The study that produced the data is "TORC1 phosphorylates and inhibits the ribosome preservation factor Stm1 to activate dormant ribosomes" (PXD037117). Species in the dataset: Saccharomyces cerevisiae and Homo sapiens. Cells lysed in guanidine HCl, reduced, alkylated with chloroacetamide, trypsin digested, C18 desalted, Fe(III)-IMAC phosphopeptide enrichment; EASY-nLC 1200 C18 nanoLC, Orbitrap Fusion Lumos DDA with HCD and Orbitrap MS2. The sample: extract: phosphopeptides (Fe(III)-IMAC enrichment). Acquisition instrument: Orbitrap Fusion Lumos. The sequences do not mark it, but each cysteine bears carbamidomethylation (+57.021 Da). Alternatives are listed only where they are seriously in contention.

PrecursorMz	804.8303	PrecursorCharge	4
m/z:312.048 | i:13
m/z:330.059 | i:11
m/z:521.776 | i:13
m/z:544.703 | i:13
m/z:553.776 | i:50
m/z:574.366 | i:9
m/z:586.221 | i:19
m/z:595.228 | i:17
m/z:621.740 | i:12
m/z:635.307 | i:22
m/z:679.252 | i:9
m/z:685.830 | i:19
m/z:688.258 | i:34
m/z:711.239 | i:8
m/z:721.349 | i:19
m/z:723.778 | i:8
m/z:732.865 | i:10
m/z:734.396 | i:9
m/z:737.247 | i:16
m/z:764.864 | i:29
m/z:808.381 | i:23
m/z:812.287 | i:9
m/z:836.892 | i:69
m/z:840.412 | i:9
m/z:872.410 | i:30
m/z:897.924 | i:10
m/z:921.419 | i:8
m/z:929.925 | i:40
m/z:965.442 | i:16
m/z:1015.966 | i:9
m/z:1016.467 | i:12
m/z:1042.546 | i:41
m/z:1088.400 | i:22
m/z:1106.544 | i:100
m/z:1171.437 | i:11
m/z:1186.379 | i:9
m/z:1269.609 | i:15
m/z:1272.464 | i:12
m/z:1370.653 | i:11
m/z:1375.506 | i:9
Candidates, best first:
1. MS[+79.9663]DEEHTFETADAGSSATYPM[+15.9949]QCSALRK: 85%
2. MSDEEHT[+79.9663]FETADAGSSATYPM[+15.9949]QCSALRK: 15%
Modified residues: phosphorylation on S2 and oxidation on M21 | Explained intensity: 89% | Backbone bonds with an ion: 13 of 27 | Order taken from the database: M1-E9, P20-Q22, S24-K28
Fragment assignments under the best match: 521.776: y9-CH4SO++ | 544.703: b9-H3PO4++ | 553.776: y9++ | 574.366: y5 | 595.228: b10-H3PO4++ | 635.307: y10++ | 685.830: y11++ | 688.258: b12-H3PO4++ | 711.239: b6-H3PO4 | 721.349: y12++ | 723.778: b13-H3PO4++ | 732.865: y13-CH4SO++ | 734.396: y6 | 737.247: b12++ | 764.864: y13++ | 808.381: y14++ | 812.287: b7-H3PO4 | 836.892: y15++ | 840.412: y16-CH4SO++ | 872.410: y16++ | 897.924: y17-CH4SO++ | 921.419: y17-NH3++ | 929.925: y17++ | 965.442: y18++ | 1015.966: y19++ | 1016.467: y19++ isotope | 1042.546: y9-CH4SO | 1088.400: b9-H3PO4 | 1106.544: y9 | 1186.379: b9 | 1269.609: y10 | 1370.653: y11 | 1375.506: b12-H3PO4